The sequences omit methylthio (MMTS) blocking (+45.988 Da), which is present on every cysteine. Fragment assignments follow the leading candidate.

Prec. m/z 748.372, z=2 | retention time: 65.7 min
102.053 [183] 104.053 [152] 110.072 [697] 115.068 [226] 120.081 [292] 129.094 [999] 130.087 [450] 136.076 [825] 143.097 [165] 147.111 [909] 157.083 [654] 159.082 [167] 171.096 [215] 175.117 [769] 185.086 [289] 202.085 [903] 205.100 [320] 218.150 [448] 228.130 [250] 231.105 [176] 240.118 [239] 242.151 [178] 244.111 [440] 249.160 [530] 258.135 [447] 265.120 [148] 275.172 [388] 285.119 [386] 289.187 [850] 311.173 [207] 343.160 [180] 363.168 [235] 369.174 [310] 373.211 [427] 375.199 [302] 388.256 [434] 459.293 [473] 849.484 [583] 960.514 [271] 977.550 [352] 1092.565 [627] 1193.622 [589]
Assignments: 130.087 = y1-NH3, 136.076 = immonium Y, 147.111 = y1, 202.085 = b2, 218.150 = y2, 242.151 = internal-AVA, 285.119 = b3-H2O, 289.187 = y3, 343.160 = internal-DQV, 363.168 = internal-YQA, 388.256 = y4, 459.293 = y5, 849.484 = y8, 960.514 = y9-NH3, 977.550 = y9, 1092.565 = y10, 1193.622 = y11
Suggested sequence: NSTTDQVYQAVAAK - 99%
PTMs: none
Precursor neutral mass: 1494.729 Da
Order not shown by the fragments: N1-S2, V7-Q9

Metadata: The biological material was derived from Gallus gallus. The study asks how chicken astrovirus infection, linked to white chick syndrome, changes the spleen proteome. Twenty-one-day-old specific-pathogen-free White Leghorn chickens were orally infected with the virus or given PBS, and spleens taken 4 days later were compared by label-free quantitative proteomics and integrated with earlier RNA-seq data. Sample details: strain: specific-pathogen-free White Leghorn; material: spleen; time: 4 days post-infection. The proteins had been digested by trypsin. Instrument of acquisition: Q Exactive.